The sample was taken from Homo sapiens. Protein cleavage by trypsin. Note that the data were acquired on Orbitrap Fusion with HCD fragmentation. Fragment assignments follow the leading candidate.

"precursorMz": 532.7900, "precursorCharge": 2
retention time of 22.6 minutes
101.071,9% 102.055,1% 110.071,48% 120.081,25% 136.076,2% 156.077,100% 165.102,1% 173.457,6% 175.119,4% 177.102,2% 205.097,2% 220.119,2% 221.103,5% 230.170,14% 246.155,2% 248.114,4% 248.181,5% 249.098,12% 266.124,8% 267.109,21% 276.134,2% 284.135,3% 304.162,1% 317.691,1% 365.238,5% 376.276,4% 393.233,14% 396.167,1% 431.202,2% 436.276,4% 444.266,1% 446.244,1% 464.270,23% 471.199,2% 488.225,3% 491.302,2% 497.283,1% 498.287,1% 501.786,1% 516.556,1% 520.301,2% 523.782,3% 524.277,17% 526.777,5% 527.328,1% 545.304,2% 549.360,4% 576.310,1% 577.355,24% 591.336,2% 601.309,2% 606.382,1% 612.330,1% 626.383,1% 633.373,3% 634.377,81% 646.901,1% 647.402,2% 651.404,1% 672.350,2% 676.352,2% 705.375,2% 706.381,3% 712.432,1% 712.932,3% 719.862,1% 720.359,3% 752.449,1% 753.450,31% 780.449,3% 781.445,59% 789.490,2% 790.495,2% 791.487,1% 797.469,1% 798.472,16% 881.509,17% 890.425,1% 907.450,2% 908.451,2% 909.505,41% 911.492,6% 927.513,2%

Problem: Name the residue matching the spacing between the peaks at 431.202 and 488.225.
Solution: The two peaks differ by 57.023; this matches glycine (G), residue mass 57.021.

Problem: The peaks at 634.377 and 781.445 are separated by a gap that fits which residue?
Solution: The gap is 147.068, which matches phenylalanine (F), residue mass 147.068.

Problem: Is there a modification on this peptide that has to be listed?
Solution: Yes: a TMT 6/10/11-plex tag on the N-terminus.

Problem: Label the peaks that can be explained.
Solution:
mz,ion
101.071,Imm-Q
110.071,Imm-H
120.081,Imm-F
136.076,Imm-Y
156.077,y1
177.102,internal GF-CO
205.097,internal GF
230.170,whole tag
266.124,y2-H2O
267.109,y2-NH3
276.134,internal FQ
284.135,y2
365.238,a1
393.233,b1
431.202,y3
436.276,a2
464.270,b2
471.199,y4-NH3
488.225,y4
523.782,precursor-H2O++
524.277,precursor-NH3++
549.360,a3
577.355,b3
601.309,y5
606.382,a4
634.377,b4
672.350,y6
753.450,a5
781.445,b5
881.509,a6
909.505,b6

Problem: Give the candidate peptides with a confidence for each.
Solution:
1. [+229.1629]-YALGFQH	high, 99%

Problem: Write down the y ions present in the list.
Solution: y1, y2, y3, y4, y5 and y6.

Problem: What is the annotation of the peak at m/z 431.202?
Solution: Identity of m/z 431.202: y3 - the last 3 residues (FQH), charge 1+.